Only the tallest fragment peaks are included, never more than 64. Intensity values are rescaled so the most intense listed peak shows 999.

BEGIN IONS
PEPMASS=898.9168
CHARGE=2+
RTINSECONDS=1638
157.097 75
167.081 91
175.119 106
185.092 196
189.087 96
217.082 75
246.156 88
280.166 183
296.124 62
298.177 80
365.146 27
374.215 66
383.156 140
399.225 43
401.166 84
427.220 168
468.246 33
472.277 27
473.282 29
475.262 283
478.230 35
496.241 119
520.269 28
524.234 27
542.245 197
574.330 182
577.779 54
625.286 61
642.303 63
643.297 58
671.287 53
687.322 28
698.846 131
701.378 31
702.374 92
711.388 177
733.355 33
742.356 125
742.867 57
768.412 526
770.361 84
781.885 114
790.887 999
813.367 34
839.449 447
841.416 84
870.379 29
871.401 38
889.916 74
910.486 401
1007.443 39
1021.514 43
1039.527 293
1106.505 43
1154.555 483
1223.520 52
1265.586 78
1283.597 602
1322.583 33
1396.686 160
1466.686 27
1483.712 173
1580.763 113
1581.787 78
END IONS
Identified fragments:
ion	m/z
y1 +R	175.12
y2 +A	246.16
y3 +Q	374.22
y4 +T	475.26
y5 +V	574.33
y6 +H	711.39
y7 +G	768.41
y8 +A	839.45
y9 +A	910.49
y10 +E	1039.53
y10^2	520.27
y11 +D	1154.56
y11^2	577.78
y12 +E	1283.60
y12^2	642.30
y13 +L	1396.69
y13^2	698.85
y14 +S	1483.71
y14^2	742.36
y15 +P	1580.76
y15^2	790.89
y16^2 +T	841.42
b2 +DT	217.08
b4 +PS	401.17
b6 +LE	643.30
b12	1223.52
b13 +V	1322.58
y10-18	1021.51
y12-18	1265.59
y14-17	1466.69
y14-18^2	733.36
y15-18^2	781.89
b3-18	296.12
b4-18	383.16
b5-18	496.24
b6-18	625.29
a2	189.09
precursor-18^2	889.92
int(PS-28)	157.10
int(PS-18)	167.08
int(PS)	185.09
int(PSL-18)	280.17
int(PSL)	298.18
int(TPSL)	399.23
int(PSLE)	427.22
int(PSLED)	542.25
int(PSLEDE)	671.29
Possible sequences:
1) DTPSLEDEAAGHVTQAR [0.90]
Monoisotopic mass: 1795.8337 Da
Error: -8.1 ppm
Share of listed intensity explained: 91%
Bond coverage: 16 of 16
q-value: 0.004
Measured neutral mass: 1795.819 Da
Cleavage: one end was not made by the enzyme

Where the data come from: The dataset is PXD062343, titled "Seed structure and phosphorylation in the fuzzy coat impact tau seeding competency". The sample derives from Homo sapiens. Sample conditions: treatment: CK1 delta kinase. The digest was prepared with trypsin. These are HCD spectra acquired on Orbitrap Exploris 480.